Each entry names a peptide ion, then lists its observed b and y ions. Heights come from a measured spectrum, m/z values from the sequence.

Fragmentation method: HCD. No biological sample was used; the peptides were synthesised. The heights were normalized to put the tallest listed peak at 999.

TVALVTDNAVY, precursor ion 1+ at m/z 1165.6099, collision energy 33
182.081 6 y1
201.123 345 b2
272.160 999 b3
281.150 17 y2
385.245 659 b4
484.313 146 b5
585.361 39 b6
700.388 31 b7
814.430 33 b8
885.468 189 b9

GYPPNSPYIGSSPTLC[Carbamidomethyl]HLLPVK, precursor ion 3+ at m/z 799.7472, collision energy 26
147.113 374 y1
221.092 86 b2
343.234 783 y3
433.749 63 y7^2
456.318 184 y4
569.402 73 y5
589.342 584 y10^2
632.858 93 y11^2
704.884 155 y13^2
706.461 65 y6
866.492 237 y7
891.485 460 y16^2
935.001 77 y17^2
1040.548 999 y19^2
1089.075 654 y20^2
1177.676 331 y10
1408.762 110 y13

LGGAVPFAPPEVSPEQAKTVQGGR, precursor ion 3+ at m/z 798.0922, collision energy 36
171.113 56 b2
175.119 57 y1
228.134 226 b3
289.162 36 y3
299.171 276 b4
398.240 46 b5
417.220 43 y4
516.289 35 y5
585.815 91 y11^2
617.337 108 y6
629.331 58 y12^2
678.865 13 y13^2
743.386 19 y14^2
745.432 54 y7
791.913 328 y15^2
816.469 50 y8
840.439 999 y16^2
875.958 59 y17^2
944.527 48 y9
998.018 42 y19^2
1073.570 20 y10
1170.623 318 y11
1257.655 273 y12
1356.723 96 y13
1485.766 44 y14
1582.818 128 y15
1679.871 56 y16

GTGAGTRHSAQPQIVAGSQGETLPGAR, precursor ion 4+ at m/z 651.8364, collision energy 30
159.076 61 b2
175.119 94 y1
200.619 163 y4^2
216.098 97 b3
257.161 52 y5^2
303.178 75 y3
400.230 999 y4
417.206 85 b13^3
454.901 93 b14^3
512.750 130 b11^2
513.314 164 y5
559.620 54 b18^3
561.276 34 b12^2
602.306 79 b19^3
614.362 487 y6
621.314 133 b20^3
625.305 537 b13^2
681.847 490 b14^2
731.381 515 b15^2
738.364 80 b8
743.405 144 y7
766.900 243 b16^2
795.411 251 b17^2
800.426 463 y8
825.396 122 b9
838.927 154 b18^2
902.956 99 b19^2
931.467 93 b20^2
995.988 95 b21^2
1024.492 132 b11
1046.512 70 b22^2

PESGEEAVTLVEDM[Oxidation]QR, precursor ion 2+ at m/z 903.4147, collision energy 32
175.119 261 y1
227.103 999 b2
303.178 82 y2
314.135 483 b3
371.156 83 b4
450.213 293 y3
500.199 566 b5
565.240 171 y4
629.241 356 b6
694.282 374 y5
700.278 558 b7
793.351 449 y6
799.347 212 b8
906.435 324 y7
1007.483 915 y8
1106.551 408 y9
1177.588 252 y10
1306.631 242 y11
1492.695 130 y13
1579.727 122 y14

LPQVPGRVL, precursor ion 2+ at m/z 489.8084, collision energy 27
132.102 8 y1
211.144 75 b2
271.176 44 y5^2
339.203 106 b3
374.727 9 b7^2
384.740 16 y7^2
424.261 16 b8^2
433.266 999 y8^2
438.271 176 b4
444.293 17 y4
535.324 4 b5
541.346 837 y5
640.414 234 y6
768.473 255 y7
865.525 48 y8

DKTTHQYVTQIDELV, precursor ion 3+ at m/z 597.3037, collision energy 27
118.086 479 y1
231.170 204 y2
487.241 186 b8^2
537.764 50 b9^2
601.794 469 b10^2
658.336 362 b11^2
715.849 550 b12^2
780.370 999 b13^2
836.912 145 b14^2
973.474 345 b8
1074.521 46 b9
1202.580 47 b10

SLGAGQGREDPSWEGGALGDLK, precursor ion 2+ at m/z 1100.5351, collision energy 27
147.113 42 y1
201.123 20 b2
258.145 25 b3
260.197 402 y2
375.224 43 y3
432.245 125 y4
545.329 79 y5
616.366 25 y6
673.388 38 y7
730.409 138 y8
792.856 43 b16^2
828.374 49 b17^2
856.427 51 b9
859.452 69 y9
884.916 19 b18^2
936.448 30 y18^2
970.940 147 b20^2
971.454 999 b10
1000.477 49 y20^2
1027.482 28 b21^2
1045.531 21 y10
1068.507 41 b11
1155.539 21 b12
1229.616 464 y12
1341.618 66 b13
1470.661 103 b14
1527.682 20 b15
1655.741 45 b17
1768.825 34 b18
1940.873 70 b20

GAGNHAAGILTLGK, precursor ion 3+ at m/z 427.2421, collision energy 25
129.066 188 b2
147.113 108 y1
204.134 204 y2
266.179 65 y5^2
317.218 106 y3
418.266 413 y4
490.798 176 y10^2
508.226 63 b6
531.350 387 y5
576.330 999 y12^2
579.263 68 b7
636.285 212 b8
701.456 99 y7
749.369 249 b9
772.493 109 y8
843.530 68 y9

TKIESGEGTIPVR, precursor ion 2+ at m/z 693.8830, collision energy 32
175.119 161 y1
230.150 778 b2
343.234 415 b3
371.240 395 y3
472.277 105 b4
484.324 61 y4
559.309 46 b5
585.372 39 y5
642.393 309 y6
745.373 38 b7
771.436 87 y7
828.457 370 y8
903.442 10 b9
915.489 754 y9
1016.526 49 b10
1044.532 999 y10
1157.616 990 y11